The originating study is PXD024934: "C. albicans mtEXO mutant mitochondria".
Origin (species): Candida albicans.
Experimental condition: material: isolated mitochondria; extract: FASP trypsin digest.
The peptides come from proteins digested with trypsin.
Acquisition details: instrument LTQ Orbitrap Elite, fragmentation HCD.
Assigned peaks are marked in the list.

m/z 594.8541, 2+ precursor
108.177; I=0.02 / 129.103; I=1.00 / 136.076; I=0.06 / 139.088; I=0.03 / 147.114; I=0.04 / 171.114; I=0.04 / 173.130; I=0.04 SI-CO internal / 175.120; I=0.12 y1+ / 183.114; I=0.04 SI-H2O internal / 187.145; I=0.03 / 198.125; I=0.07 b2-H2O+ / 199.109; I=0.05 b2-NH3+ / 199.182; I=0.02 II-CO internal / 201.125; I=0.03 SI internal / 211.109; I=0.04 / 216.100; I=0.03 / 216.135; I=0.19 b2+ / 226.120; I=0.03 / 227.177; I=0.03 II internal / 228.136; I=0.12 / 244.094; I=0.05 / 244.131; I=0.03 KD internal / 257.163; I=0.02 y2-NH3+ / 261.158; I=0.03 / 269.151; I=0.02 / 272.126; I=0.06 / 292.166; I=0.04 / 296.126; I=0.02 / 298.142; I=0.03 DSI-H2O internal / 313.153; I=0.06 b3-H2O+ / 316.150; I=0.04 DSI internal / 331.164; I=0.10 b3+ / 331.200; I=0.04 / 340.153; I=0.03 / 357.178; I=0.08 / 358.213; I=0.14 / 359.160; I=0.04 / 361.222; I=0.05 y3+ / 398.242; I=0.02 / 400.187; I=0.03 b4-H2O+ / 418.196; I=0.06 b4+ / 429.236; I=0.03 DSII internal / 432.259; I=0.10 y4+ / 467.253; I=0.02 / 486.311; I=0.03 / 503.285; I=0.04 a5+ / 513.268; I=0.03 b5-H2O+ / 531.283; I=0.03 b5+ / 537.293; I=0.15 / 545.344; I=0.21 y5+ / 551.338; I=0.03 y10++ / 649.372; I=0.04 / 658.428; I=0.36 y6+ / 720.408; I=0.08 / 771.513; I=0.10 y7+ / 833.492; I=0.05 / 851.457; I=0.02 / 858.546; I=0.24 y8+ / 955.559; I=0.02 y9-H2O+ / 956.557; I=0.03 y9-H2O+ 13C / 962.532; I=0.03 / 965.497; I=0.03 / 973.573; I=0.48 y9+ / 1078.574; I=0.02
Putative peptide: SKDSIILASVR
Est. probability: 99%
PTMs: none; Molecular formula: C51H93N15O17; Matched intensity: 52%; Protein match: Probable electron transfer flavoprotein subunit alpha (CAALFM_C604560WA, A0A1D8PQF9); Residues whose order the peaks leave open: S9-V10